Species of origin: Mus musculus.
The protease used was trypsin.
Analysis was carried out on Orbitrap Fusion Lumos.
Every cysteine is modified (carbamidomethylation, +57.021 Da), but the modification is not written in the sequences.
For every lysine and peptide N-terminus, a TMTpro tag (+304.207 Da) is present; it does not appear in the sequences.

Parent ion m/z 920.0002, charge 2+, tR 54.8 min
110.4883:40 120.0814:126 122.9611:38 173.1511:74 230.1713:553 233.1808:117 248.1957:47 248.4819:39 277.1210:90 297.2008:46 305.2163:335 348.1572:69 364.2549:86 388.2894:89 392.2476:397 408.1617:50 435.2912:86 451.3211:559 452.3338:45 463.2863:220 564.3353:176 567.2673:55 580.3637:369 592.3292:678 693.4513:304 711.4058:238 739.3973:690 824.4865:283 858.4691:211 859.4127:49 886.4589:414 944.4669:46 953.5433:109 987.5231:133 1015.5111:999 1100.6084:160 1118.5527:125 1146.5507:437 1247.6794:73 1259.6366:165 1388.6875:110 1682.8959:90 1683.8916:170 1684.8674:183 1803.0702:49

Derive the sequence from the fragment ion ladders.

Given a precursor m/z of 920.0002 and a charge of 2+, the neutral mass equals 1837.986 Da.

Stepping through the y ions from the C-terminus, beginning from water plus a proton (19.018):
y1 451.3211: +432.3033 = K(+304.21)
y2 580.3637: +129.0426 = E
y3 693.4513: +113.0876 = L/I
y4 824.4865: +131.0352 = M
y5 953.5433: +129.0568 = E
y6 1100.6084: +147.0651 = F
y7 1247.6794: +147.0710 = F
MH+ exceeds the last y ion by 591.31, corresponding to a gap, not read here

b-ion series, N-terminus onward, starting at 1.007 (a proton):
b1 392.2476: +391.2403 = S with the terminal +304.21
b2 463.2863: +71.0387 = A
b3 592.3292: +129.0429 = E
b4 739.3973: +147.0681 = F
b5 886.4589: +147.0616 = F
b6 1015.5111: +129.0522 = E
b7 1146.5507: +131.0396 = M
b8 1259.6366: +113.0859 = L/I
b9 1388.6875: +129.0509 = E
Last b ion to whole peptide (MH+, less water): 432.30 = K(+304.21)

The match is SAEFFEMLEK (calculated mass 1837.978 Da). Note that the steps do not separate L from I.

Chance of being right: 99%
Marked peaks: immonium F = 120.0814; int EF = 277.1210; cleaved tag = 305.2163; int AEF = 348.1572; a1 = 364.2549; b1 = 392.2476; int FEM = 408.1617; a2 = 435.2912; y1 = 451.3211; b2 = 463.2863; a3 = 564.3353; y2 = 580.3637; b3 = 592.3292; y3 = 693.4513; a4 = 711.4058; b4 = 739.3973; y4 = 824.4865; a5 = 858.4691; b5 = 886.4589; y5 = 953.5433; b6 = 1015.5111; y6 = 1100.6084; a7 = 1118.5527; b7 = 1146.5507; y7 = 1247.6794; b8 = 1259.6366; b9 = 1388.6875